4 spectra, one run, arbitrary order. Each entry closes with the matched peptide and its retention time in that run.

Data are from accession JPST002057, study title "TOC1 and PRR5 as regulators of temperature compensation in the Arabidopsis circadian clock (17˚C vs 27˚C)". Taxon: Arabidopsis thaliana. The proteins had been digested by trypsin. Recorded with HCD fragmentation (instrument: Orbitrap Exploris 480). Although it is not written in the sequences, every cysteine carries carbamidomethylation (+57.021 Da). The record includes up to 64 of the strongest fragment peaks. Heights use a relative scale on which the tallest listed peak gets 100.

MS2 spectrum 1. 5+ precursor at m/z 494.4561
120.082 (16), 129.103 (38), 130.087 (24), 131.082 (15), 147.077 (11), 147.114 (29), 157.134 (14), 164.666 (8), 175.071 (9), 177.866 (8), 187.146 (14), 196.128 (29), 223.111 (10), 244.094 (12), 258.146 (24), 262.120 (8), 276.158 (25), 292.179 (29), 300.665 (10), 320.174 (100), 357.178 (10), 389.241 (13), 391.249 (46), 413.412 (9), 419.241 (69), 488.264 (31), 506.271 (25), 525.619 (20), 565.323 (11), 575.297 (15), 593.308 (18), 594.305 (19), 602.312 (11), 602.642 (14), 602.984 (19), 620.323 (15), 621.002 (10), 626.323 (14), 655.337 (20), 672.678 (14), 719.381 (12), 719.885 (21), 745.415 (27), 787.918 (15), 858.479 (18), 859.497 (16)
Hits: {"RYVSSATEHSAIGNHIDQLIEK": "confident"}
Marked peaks:
  129.103 y1-H2O
  130.087 y1-NH3
  147.077 SS-CO internal
  147.114 y1
  175.071 SS internal
  244.094 DQ internal
  258.146 y2-H2O
  276.158 y2
  292.179 a2
  320.174 b2
  357.178 IDQ internal
  389.241 y3
  391.249 a3
  419.241 b3
  488.264 b4-H2O
  506.271 b4
  525.619 y14^3+
  575.297 b16^3+
  593.308 b5
  602.312 y16^3+
  602.642 y16^3+ isotope
  719.381 y13^2+
  745.415 y6
  787.918 y14^2+
  858.479 y7
Eluted at 46.9 min

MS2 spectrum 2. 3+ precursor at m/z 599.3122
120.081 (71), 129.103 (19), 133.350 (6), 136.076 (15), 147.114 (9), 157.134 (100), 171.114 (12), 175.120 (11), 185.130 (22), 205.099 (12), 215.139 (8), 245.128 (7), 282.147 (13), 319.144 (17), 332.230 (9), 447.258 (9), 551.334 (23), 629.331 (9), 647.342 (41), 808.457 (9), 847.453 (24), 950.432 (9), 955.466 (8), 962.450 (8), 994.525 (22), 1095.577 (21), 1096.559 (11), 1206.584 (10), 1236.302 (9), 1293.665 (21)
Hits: {"AIFGNPTTFSLAEDGKK": "confident"}
Marked peaks:
  120.081 immonium F
  129.103 y1-H2O
  147.114 y1
  157.134 a2
  185.130 b2
  205.099 FG internal
  319.144 FGN internal
  332.230 y3
  447.258 y4
  629.331 y6-H2O
  647.342 y6
  847.453 y8
  994.525 y9
  1095.577 y10
  1293.665 y12
Eluted at 62.7 min

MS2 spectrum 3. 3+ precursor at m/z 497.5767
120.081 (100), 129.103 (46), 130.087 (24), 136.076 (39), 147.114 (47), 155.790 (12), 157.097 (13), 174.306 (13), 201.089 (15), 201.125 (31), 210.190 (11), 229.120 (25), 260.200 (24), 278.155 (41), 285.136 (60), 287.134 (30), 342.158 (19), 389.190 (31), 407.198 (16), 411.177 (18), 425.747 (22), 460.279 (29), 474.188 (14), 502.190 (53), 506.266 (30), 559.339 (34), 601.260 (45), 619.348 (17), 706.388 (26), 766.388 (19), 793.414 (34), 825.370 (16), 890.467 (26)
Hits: {"FHGCVPSSLVEMK": "confident"}
Marked peaks:
  120.081 immonium F
  129.103 y1-H2O
  130.087 y1-NH3
  147.114 y1
  201.125 SL internal
  229.120 VE internal
  278.155 y2
  285.136 b2
  342.158 b3
  389.190 y3-H2O
  407.198 y3
  502.190 b4
  506.266 y4
  601.260 b5
  619.348 y5
  706.388 y6
  793.414 y7
  890.467 y8
Eluted at 48.3 min

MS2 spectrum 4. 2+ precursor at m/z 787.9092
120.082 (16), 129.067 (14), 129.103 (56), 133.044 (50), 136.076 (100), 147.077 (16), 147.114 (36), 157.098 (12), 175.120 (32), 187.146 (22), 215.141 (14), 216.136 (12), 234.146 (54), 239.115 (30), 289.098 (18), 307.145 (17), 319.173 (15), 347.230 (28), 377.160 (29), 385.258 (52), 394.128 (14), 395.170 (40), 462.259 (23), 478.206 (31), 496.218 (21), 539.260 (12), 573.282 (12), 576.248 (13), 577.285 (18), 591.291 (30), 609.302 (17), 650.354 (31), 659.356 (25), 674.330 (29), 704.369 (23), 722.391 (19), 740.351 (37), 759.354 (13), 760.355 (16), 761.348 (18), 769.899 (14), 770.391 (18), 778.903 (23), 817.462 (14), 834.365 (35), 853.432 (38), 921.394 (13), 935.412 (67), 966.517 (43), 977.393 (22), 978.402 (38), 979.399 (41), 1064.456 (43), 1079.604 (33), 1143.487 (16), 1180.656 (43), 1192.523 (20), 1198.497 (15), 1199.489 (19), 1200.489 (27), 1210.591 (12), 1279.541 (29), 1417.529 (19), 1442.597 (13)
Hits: {"EQHTLIIYDDLSK": "confident"}
Marked peaks:
  129.103 y1-H2O
  136.076 immonium Y
  147.114 y1
  187.146 TL-CO internal
  215.141 TL internal
  216.136 y2-H2O
  234.146 y2
  239.115 HT internal
  347.230 y3
  377.160 b3-H2O
  394.128 YDD internal
  395.170 b3
  462.259 y4
  478.206 b4-H2O
  496.218 b4
  577.285 y5
  591.291 b5-H2O
  609.302 b5
  650.354 y11-H2O^2+
  659.356 y11^2+
  722.391 b6
  740.351 y6
  778.903 p-H2O^2+
  817.462 b7-H2O
  853.432 y7
  966.517 y8
  1079.604 y9
  1180.656 y10
  1210.591 b10-H2O
Eluted at 56.0 min